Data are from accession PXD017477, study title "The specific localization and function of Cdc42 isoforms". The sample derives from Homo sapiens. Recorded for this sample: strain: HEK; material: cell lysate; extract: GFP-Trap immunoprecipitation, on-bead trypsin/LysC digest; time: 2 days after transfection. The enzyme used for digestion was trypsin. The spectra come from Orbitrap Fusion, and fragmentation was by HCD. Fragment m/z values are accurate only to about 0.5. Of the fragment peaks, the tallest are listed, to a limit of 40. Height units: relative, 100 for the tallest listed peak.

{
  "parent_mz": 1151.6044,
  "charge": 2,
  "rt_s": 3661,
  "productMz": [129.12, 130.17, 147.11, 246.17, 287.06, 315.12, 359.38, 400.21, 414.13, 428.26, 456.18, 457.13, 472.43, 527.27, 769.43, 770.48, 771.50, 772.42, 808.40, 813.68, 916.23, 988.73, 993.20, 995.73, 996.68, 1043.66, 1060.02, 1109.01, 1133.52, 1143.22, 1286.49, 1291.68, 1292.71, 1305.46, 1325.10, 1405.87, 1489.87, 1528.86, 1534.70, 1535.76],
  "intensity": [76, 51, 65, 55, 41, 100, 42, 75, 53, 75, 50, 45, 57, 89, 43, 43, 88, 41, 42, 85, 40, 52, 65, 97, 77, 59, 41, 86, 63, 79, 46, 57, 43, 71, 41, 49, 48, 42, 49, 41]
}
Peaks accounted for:
- y1, 147.11
- y2, 246.17
- y3, 359.38
- y4, 472.43
- y10, 1133.52
- y12, 1291.68
- y14, 1534.70
- b3, 315.12
- b4, 428.26
- b5, 527.27
- y1-H2O, 129.12
- a3, 287.06
- a4, 400.21
- y12 iso1, 1292.71
- y14 iso1, 1535.76
Suggested sequence: LSNIVLKENGTGNMDEDLLVK
Confidence: 0.99
Chemical formula: C98H168N26O35S | Calculated mass: 2301.1886 Da | Error: +2.4 ppm | Explained intensity: 39% | Bond coverage: 10 of 20 | Precursor neutral mass: 2301.194 Da | Order taken from the database: L1-N3, L6-K7, E8-N9, G10-T11, G12-D17